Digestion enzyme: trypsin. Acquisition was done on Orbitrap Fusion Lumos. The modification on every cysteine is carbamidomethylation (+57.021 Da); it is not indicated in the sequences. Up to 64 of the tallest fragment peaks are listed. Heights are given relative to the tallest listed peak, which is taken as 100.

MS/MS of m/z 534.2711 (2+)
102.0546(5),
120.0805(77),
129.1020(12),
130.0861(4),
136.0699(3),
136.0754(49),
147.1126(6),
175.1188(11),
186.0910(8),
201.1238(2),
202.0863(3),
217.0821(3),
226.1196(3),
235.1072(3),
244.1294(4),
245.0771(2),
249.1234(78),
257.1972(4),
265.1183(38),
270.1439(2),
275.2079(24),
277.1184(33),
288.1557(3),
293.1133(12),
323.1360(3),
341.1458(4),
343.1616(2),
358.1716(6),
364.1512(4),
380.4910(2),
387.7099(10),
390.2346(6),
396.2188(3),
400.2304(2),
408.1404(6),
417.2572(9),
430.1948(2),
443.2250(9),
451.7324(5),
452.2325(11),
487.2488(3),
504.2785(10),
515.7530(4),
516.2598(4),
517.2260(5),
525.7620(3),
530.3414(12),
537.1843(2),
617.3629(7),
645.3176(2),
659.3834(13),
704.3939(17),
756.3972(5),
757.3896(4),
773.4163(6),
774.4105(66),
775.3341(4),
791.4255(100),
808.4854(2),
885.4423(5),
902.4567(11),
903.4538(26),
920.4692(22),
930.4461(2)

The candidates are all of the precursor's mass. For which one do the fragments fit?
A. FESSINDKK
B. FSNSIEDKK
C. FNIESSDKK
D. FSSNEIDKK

A: FESSINDKK. Tally of matched b and y ions: 11 for A, 5 for B, 4 for C and 5 for D.

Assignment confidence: very high, 99%
Peak assignments: 102.0546 imm E, 120.0805 imm F, 129.1020 y1-H2O, 130.0861 y1-NH3, 147.1126 y1, 201.1238 int(SI), 217.0821 int(ES), 244.1294 y4-NH3²⁺, 249.1234 a2, 257.1972 y2-H2O, 270.1439 int(SSI-H2O), 275.2079 y2, 277.1184 b2, 288.1557 int(SSI), 343.1616 int(IND), 358.1716 int(NDK), 364.1512 b3, 390.2346 y3, 396.2188 y7²⁺, 430.1948 int(SIND), 451.7324 y8-H2O²⁺, 487.2488 y4-NH3, 504.2785 y4, 525.7620 precursor-NH3²⁺, 617.3629 y5, 704.3939 y6, 773.4163 y7-H2O, 791.4255 y7, 902.4567 y8-H2O, 920.4692 y8
Likely also present: YEDEINKR, 2+, precursor 533.76. Ions: 175.1188 y1, 293.1133 b2, 408.1404 b3, 417.2572 y3, 530.3414 y4, 537.1843 b4, 659.3834 y5, 774.4105 y6, 903.4538 y7